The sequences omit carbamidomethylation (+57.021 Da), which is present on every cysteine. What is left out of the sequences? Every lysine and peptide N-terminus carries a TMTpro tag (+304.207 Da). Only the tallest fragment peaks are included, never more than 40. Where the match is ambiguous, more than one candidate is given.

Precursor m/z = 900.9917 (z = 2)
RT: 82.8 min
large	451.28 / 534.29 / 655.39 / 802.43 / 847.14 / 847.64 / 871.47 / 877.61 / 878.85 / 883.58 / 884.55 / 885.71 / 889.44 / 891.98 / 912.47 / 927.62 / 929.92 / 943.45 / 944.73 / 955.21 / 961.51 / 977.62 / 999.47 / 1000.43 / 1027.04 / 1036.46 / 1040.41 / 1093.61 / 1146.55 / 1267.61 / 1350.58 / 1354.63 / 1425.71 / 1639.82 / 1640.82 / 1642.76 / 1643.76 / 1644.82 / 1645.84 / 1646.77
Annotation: y1 +K (451.28), y3 +GF (655.39), y4 +F (802.43), y5 +S (889.44), y6 +F (1036.46), y7 +G (1093.61), y9 +SS (1267.61), y10 +S (1354.63), y11 +A (1425.71), b3 +AAS (534.29), b7 (912.47), b8 +S (999.47), b9 +F (1146.55), b11 +GF (1350.58), y5-H2O (871.47), parent-H2O²⁺ (891.98)
Call: AASSSGFSFGFK
Estimated confidence: 99%
Could also be: n/a
Modified residues: only the fixed ones; Matched intensity: 39%; Observed mass: 1799.969 Da

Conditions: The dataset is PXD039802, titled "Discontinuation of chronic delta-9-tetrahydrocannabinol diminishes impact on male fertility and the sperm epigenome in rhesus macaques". Sample origin: Macaca mulatta. Digestion: trypsin. The instrument used was Orbitrap Fusion. Fragment tolerance: 0.5 m/z.